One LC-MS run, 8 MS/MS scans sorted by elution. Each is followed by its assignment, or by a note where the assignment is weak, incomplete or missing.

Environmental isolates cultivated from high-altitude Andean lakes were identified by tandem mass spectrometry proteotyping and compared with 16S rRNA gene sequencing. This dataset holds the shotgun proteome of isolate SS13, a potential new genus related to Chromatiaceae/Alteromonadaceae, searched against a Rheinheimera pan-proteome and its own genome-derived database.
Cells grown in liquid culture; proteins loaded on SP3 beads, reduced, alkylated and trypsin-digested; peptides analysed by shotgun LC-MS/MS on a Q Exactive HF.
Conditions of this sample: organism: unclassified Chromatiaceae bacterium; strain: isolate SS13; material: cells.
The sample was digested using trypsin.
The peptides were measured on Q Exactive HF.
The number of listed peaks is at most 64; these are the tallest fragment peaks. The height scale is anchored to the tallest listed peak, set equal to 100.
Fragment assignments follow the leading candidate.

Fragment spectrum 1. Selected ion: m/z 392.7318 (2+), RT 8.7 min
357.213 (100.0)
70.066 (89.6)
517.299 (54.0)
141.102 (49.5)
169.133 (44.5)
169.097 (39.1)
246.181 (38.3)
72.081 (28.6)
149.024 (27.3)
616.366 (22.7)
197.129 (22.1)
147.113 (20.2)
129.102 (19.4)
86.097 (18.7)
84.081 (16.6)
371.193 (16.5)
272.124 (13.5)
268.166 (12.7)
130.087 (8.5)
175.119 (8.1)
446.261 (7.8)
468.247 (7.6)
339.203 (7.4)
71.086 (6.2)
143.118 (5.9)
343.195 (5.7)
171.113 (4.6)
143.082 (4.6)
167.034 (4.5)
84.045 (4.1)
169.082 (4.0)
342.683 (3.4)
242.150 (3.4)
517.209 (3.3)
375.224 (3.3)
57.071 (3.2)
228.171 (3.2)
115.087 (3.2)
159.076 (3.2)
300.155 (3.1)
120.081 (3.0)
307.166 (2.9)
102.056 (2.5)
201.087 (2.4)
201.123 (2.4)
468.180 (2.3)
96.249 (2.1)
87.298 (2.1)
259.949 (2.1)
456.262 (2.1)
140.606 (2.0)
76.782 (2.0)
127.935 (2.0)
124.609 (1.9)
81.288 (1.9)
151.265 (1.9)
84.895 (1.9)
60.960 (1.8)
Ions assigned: 147.113 = y1; 446.261 = y4; 517.299 = y5; 616.366 = y6; 357.213 = y7^2; 169.097 = b2; 268.166 = b3; 339.203 = b4; 129.102 = y1-H2O; 130.087 = y1-NH3; 201.123 = y2-NH3; 141.102 = a2; 143.118 = int. VA-CO; 169.133 = int. PV-CO; 171.113 = int. VA; 197.129 = int. PV; 201.087 = int. EA; 300.155 = int. AVE; 371.193 = int. AVEA; 70.066 = P immonium; 72.081 = V immonium; 84.045 = E-H2O immonium; 84.081 = K-NH3 immonium; 102.056 = E immonium
Rank 1: APVAVEAK
Est. probability: 0.75

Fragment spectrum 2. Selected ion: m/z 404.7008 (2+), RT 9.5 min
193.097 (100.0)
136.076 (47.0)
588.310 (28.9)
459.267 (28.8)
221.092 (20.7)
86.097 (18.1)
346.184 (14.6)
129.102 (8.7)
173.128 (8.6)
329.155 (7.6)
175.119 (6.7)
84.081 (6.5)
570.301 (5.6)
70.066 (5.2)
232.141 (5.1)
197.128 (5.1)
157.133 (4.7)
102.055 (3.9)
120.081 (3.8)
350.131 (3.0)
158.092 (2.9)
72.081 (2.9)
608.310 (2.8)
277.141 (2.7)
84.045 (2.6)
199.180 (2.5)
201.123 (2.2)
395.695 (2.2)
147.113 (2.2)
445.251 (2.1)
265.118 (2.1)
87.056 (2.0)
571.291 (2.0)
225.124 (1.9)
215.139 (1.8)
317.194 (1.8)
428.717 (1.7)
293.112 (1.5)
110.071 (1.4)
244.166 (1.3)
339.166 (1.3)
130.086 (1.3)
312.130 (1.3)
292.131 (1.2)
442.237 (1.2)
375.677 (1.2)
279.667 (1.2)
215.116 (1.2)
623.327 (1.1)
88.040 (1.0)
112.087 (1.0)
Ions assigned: 175.119 = y1; 232.141 = y2; 346.184 = y3; 459.267 = y4; 588.310 = y5; 221.092 = b2; 350.131 = b3; 158.092 = y1-NH3; 215.116 = y2-NH3; 329.155 = y3-NH3; 442.237 = y4-NH3; 570.301 = y5-H2O; 193.097 = a2; 395.695 = precursor-H2O^2; 265.118 = int. YE-CO; 293.112 = int. YE; 84.045 = E-H2O immonium; 86.097 = L/I immonium; 87.056 = N immonium; 102.055 = E immonium; 112.087 = R-NH3 immonium; 136.076 = Y immonium
Rank 1: GYELNGR
Est. probability: 0.85

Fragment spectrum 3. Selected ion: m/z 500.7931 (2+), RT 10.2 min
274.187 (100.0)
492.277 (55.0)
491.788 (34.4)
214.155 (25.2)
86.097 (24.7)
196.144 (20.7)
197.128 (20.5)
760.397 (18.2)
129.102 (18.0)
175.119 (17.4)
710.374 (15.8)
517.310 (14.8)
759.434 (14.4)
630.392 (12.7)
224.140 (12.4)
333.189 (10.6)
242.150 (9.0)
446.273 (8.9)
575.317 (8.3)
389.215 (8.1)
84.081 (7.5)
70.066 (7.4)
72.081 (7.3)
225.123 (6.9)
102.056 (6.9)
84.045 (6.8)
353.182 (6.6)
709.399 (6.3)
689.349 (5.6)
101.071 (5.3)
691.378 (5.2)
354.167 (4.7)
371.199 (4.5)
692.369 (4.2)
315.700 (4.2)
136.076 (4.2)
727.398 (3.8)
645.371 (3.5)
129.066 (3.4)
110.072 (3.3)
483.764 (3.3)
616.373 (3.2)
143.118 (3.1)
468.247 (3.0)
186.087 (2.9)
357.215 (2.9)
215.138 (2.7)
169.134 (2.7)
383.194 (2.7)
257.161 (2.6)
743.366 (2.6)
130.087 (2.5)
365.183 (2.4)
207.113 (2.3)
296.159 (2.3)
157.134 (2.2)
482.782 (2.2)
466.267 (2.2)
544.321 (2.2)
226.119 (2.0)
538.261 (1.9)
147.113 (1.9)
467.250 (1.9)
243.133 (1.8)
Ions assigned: 175.119 = y1; 274.187 = y2; 389.215 = y3; 517.310 = y4; 630.392 = y5; 315.700 = y5^2; 759.434 = y6; 242.150 = b2; 727.398 = b6; 257.161 = y2-NH3; 224.140 = b2-H2O; 225.123 = b2-NH3; 353.182 = b3-H2O; 354.167 = b3-NH3; 466.267 = b4-H2O; 467.250 = b4-NH3; 710.374 = b6-NH3; 101.071 = a1; 214.155 = a2; 491.788 = precursor-H2O^2; 492.277 = precursor-NH3^2; 215.138 = int. LE-CO; 243.133 = int. LE; 357.215 = int. IKD; 72.081 = V immonium; 84.045 = E-H2O immonium; 84.081 = K-NH3 immonium; 86.097 = L/I immonium; 102.056 = E immonium
Rank 1: QLEIKDVR
Est. probability: 0.98

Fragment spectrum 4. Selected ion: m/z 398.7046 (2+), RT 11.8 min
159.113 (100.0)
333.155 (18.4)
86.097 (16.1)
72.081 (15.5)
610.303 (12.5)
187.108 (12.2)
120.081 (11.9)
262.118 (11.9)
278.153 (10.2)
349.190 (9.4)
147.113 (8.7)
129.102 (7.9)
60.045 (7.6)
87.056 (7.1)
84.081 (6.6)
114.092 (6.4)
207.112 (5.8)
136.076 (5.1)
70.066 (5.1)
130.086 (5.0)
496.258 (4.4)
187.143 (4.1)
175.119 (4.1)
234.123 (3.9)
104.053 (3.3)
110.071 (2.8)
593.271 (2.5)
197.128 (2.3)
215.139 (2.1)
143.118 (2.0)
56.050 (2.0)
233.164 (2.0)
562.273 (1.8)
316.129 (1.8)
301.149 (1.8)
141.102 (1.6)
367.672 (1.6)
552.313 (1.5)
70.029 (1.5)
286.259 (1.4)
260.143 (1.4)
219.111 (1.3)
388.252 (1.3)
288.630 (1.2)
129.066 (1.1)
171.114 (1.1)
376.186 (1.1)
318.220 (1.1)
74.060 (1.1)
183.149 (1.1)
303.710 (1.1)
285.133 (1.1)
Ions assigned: 147.113 = y1; 278.153 = y2; 349.190 = y3; 496.258 = y4; 610.303 = y5; 187.108 = b2; 301.149 = b3; 129.102 = y1-H2O; 130.086 = y1-NH3; 260.143 = y2-H2O; 593.271 = y5-NH3; 60.045 = a1; 159.113 = a2; 219.111 = int. FA; 234.123 = int. NF-CO; 262.118 = int. NF; 333.155 = int. NFA; 72.081 = V immonium; 84.081 = K-NH3 immonium; 87.056 = N immonium; 104.053 = M immonium; 120.081 = F immonium
Rank 1: SVNFAMK
Est. probability: 0.85

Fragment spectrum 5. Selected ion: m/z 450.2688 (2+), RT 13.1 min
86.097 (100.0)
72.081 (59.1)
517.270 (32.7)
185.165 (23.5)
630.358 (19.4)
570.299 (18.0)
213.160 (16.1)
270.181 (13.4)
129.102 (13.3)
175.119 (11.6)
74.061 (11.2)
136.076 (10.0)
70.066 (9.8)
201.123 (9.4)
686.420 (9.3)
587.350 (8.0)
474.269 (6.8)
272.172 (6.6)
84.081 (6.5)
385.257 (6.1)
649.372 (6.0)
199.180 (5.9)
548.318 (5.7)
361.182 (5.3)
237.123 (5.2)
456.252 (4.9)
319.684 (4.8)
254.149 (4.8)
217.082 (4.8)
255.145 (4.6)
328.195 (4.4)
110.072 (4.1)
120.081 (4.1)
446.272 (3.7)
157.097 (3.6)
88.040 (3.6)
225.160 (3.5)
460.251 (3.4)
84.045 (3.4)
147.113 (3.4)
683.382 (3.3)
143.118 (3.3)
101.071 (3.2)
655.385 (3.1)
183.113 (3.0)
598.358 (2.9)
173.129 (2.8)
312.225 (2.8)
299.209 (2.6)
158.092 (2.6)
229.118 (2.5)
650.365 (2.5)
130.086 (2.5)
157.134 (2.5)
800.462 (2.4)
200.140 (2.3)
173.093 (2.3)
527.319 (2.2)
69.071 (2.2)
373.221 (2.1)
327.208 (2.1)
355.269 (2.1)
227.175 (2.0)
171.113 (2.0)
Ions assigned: 175.119 = y1; 361.182 = y3; 460.251 = y4; 517.270 = y5; 630.358 = y6; 800.462 = y8; 157.097 = b2; 270.181 = b3; 158.092 = y1-NH3; 129.102 = a2; 143.118 = int. GL-CO; 171.113 = int. GL; 199.180 = int. LI-CO; 227.175 = int. LI; 72.081 = V immonium; 84.045 = E-H2O immonium; 86.097 = L/I immonium
Rank 1: VGLIGVGER
Est. probability: 0.95

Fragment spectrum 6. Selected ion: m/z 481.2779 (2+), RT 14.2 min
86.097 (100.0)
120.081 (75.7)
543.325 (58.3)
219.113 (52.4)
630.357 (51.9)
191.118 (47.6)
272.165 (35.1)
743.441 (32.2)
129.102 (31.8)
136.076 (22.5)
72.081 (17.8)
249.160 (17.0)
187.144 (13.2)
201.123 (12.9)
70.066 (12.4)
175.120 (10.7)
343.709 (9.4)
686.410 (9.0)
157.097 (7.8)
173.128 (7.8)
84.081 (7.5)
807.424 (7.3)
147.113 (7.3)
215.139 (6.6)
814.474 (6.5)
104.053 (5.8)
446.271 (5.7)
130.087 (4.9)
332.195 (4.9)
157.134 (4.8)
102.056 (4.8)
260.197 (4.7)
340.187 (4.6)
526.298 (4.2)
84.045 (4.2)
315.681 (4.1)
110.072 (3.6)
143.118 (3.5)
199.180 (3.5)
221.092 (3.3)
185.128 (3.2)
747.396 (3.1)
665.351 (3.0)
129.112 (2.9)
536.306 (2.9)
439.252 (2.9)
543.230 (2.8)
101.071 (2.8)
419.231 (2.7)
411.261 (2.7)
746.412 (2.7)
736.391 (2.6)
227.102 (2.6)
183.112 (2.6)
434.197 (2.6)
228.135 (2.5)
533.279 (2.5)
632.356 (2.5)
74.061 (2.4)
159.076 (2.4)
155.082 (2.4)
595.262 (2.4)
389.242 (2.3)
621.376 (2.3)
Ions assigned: 175.120 = y1; 446.271 = y4; 543.325 = y5; 272.165 = y5^2; 630.357 = y6; 315.681 = y6^2; 743.441 = y7; 814.474 = y8; 219.113 = b2; 332.195 = b3; 419.231 = b4; 526.298 = y5-NH3; 191.118 = a2; 155.082 = int. PG; 157.134 = int. AI-CO; 173.128 = int. IS-CO; 183.112 = int. IS-H2O; 185.128 = int. AI; 187.144 = int. LT-CO; 201.123 = int. IS; 215.139 = int. LT; 70.066 = P immonium; 74.061 = T immonium; 86.097 = L/I immonium; 120.081 = F immonium; 129.112 = R immonium
Rank 1: FAISPGLTR
Est. probability: 0.85

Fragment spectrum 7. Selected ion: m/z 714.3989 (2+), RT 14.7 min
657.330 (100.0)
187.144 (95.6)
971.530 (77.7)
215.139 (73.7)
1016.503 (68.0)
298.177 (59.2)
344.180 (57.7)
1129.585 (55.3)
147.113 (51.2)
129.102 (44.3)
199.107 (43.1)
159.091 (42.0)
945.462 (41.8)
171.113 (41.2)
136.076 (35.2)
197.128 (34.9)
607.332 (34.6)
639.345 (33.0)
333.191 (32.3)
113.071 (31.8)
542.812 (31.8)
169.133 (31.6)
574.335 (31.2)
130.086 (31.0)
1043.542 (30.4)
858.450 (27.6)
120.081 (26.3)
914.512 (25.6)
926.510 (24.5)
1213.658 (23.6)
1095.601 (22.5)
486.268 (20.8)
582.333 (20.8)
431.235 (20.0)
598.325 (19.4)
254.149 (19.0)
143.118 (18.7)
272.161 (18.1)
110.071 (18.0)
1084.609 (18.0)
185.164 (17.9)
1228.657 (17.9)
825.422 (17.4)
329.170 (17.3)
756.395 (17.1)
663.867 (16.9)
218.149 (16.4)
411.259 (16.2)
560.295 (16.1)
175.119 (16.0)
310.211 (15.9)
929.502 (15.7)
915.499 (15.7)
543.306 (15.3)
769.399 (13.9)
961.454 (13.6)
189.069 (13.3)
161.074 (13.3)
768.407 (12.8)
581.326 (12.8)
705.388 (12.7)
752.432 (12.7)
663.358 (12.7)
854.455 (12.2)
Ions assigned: nothing assigned
Rank 1: not identified

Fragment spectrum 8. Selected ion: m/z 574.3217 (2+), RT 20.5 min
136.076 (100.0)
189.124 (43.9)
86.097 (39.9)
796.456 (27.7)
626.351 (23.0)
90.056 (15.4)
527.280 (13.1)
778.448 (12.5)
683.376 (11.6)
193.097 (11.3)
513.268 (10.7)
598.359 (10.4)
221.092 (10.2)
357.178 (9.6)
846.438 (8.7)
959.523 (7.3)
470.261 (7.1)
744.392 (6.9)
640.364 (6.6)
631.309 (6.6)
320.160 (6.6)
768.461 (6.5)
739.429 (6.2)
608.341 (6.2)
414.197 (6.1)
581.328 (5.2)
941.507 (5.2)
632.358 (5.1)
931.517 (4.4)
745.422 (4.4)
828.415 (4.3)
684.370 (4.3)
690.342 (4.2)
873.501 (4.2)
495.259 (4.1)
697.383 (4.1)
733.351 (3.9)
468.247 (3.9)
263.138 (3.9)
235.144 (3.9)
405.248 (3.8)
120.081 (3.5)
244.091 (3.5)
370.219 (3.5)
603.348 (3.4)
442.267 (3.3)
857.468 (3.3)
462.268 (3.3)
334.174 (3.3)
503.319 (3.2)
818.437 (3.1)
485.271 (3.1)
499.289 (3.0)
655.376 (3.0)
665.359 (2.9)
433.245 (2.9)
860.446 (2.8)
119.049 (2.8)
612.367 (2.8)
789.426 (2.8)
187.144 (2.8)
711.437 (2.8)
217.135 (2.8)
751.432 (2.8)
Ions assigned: 90.056 = y1; 189.124 = y2; 513.268 = b6; 626.351 = b7; 739.429 = b8; 796.456 = b9; 959.523 = b10; 334.174 = y3-H2O; 860.446 = y9-H2O; 495.259 = b6-H2O; 608.341 = b7-H2O; 778.448 = b9-H2O; 941.507 = b10-H2O; 485.271 = a6; 598.359 = a7; 711.437 = a8; 768.461 = a9; 193.097 = int. GY-CO; 221.092 = int. GY; 235.144 = int. YV-CO; 244.091 = int. GGE; 263.138 = int. YV; 320.160 = int. GYV; 357.178 = int. IGGE; 433.245 = int. IGYV; 86.097 = L/I immonium; 136.076 = Y immonium
Rank 1: VGIGGEIIGYVA
Est. probability: 0.90